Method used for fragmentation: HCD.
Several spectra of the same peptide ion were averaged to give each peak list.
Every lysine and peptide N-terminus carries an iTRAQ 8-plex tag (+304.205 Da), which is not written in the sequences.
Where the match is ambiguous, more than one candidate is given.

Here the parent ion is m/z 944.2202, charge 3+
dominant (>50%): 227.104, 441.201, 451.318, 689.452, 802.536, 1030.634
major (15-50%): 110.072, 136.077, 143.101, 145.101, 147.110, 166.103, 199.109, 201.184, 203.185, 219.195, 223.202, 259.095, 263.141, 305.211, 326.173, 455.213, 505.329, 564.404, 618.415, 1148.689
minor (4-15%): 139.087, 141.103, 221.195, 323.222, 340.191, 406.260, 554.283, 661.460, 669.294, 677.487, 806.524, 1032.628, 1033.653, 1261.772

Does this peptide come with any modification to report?
Yes. What should be reported: deamidation on N14.

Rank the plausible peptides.
TVLALPMPEVDVLN[Deamidated]GGLEILK
Estimated probability: 99%

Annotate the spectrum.
b(5) (802.54), PEVD internal (441.20), y(1) (451.32), b(4) (689.45), PE internal (227.10), b(7) (1030.63), y(2) (564.40), b(3) (618.42), PE-CO internal (199.11), intact tag (305.21), y(8) (1148.69), b(2) (505.33), PEV internal (326.17), y(7) (1033.65), a(4) (661.46), PMPEVD internal (669.29), y(9) (1261.77), b(1) (406.26), y(3) (677.49), y(4) (806.52)